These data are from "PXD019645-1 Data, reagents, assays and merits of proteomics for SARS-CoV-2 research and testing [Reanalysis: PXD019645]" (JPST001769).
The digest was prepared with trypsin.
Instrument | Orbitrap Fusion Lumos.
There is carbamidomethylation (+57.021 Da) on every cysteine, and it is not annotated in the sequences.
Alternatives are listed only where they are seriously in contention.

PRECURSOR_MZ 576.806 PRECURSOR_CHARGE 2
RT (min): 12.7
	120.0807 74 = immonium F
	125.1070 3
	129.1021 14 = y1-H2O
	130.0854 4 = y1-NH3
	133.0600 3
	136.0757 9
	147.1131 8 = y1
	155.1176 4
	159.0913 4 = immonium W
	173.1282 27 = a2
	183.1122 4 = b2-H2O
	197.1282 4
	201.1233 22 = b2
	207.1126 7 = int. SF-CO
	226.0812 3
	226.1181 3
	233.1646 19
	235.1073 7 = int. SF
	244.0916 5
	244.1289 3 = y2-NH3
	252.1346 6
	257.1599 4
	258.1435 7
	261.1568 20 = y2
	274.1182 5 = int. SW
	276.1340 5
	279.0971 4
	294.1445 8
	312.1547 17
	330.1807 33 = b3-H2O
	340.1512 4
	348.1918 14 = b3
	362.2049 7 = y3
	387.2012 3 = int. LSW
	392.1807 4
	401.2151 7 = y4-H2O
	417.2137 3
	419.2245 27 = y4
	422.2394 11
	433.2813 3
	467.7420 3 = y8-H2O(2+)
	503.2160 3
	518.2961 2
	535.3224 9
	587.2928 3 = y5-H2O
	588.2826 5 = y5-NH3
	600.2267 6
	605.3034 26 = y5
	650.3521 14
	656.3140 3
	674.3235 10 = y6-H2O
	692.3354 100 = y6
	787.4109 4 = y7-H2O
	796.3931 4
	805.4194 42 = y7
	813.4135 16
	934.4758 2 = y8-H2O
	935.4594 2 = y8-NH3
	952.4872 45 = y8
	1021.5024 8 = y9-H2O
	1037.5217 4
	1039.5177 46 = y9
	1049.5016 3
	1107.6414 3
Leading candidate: LSFLSWGTNK, 99%
PTMs: none
Elemental formula: C54H81N13O15
Explained intensity: 75%
Backbone bonds with an ion: 9 of 9
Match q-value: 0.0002
Observed mass: 1151.597 Da
Residues the ladder does not order: none